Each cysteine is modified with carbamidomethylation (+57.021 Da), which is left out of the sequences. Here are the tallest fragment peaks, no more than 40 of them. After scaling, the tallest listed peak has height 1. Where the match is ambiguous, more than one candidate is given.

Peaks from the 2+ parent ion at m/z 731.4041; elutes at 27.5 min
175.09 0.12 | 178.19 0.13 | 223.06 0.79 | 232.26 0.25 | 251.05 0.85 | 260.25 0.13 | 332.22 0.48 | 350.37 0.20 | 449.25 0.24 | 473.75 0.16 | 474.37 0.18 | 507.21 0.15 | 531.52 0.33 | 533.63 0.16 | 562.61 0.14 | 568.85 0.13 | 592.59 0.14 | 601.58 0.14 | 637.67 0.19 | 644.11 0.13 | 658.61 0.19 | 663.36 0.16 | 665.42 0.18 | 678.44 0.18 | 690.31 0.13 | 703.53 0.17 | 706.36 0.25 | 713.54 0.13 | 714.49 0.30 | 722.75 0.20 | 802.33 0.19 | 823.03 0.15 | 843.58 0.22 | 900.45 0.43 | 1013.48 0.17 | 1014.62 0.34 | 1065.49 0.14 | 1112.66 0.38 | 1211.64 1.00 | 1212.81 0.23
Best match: HIVVLGHATCGGIK
Chance of being right: 99%
Mods: only the fixed ones
Formula: C64H108N20O17S
Theoretical neutral mass: 1460.7922 Da
Bonds covered: 7 of 13
Peak assignments: a2 = 223.06 | b2 = 251.05 | y2 = 260.25 | b3-18 = 332.22 | b3 = 350.37 | b4 = 449.25 | y10^2 = 507.21 | y13^2 = 663.36 | y7 = 706.36 | y9 = 900.45 | y10 = 1013.48 | y11 = 1112.66 | y12 = 1211.64 | y12 M+1 = 1212.81

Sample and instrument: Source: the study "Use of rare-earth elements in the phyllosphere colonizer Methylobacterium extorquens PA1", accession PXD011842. The sample was sourced from Methylorubrum extorquens PA1. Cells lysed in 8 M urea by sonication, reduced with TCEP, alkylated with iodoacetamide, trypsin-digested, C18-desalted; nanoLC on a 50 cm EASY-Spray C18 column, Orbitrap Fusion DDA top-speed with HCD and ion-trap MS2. Sample details: strain: PA1; material: bacterial cells. Digestion enzyme: trypsin. MS instrument: Orbitrap Fusion | fragmentation: HCD. Fragments were measured at unit resolution, so match them within 0.5 m/z.